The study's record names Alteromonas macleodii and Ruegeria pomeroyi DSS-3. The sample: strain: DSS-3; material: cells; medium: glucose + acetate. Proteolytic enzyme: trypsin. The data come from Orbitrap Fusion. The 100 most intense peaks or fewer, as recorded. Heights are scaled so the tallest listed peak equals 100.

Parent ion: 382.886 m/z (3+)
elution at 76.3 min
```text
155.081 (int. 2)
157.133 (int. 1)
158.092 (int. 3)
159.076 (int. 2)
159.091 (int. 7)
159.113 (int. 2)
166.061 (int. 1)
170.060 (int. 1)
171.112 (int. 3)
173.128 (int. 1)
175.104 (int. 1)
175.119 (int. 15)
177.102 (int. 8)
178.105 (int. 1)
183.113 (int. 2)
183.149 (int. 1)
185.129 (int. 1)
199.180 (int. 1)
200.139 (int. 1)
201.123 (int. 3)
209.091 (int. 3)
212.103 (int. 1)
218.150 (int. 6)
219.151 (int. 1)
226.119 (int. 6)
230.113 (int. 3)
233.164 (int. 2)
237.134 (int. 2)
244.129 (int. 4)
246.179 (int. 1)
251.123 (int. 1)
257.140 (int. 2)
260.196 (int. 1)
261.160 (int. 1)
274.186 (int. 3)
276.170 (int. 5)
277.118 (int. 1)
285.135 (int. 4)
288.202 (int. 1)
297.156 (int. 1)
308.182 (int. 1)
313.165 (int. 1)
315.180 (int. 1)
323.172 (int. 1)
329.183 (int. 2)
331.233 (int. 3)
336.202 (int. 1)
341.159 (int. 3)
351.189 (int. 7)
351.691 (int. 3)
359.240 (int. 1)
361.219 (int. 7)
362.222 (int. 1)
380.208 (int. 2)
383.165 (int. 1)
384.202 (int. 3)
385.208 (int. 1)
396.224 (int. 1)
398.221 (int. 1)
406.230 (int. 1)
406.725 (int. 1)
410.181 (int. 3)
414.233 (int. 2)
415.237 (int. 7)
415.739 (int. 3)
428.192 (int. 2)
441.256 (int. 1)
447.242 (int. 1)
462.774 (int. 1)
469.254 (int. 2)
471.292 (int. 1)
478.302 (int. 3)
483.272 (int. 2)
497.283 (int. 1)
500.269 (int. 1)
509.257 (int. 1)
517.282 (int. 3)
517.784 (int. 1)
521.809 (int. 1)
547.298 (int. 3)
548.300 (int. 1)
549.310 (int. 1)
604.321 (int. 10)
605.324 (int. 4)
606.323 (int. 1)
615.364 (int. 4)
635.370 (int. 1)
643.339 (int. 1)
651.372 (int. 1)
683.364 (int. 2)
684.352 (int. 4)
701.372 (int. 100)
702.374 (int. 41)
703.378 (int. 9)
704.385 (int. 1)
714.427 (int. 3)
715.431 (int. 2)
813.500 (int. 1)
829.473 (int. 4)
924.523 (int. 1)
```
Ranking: {"LGFKPGWSVR": "99%"}
Share of listed intensity explained: 69%
Backbone bonds with an ion: 9 of 9
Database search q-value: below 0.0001
Protein: DUF3052 domain-containing protein (SPO0513, Q5LW30)
Neutral mass: 1145.636 Da
Order not fixed by the main ion series: none
Annotation:
- int. PG, 155.081
- y1-NH3, 158.092
- imm W, 159.091
- b2, 171.112
- y1, 175.119
- y2, 274.186
- int. FK, 276.170
- int. PGW, 341.159
- y6 2+, 351.189
- y6 2+ iso1, 351.691
- y3, 361.219
- y3 iso1, 362.222
- y7-H2O 2+, 406.230
- y7-NH3 2+, 406.725
- y7 2+, 415.237
- y7 2+ iso1, 415.739
- int. PGWS, 428.192
- int. KPGW, 469.254
- y9 2+, 517.282
- y9 2+ iso1, 517.784
- y4, 547.298
- y4 iso1, 548.300
- y5, 604.321
- y5 iso1, 605.324
- y5 iso2, 606.323
- y6-H2O, 683.364
- y6-NH3, 684.352
- y6, 701.372
- y6 iso1, 702.374
- y6 iso2, 703.378
- y6 iso3, 704.385
- y7, 829.473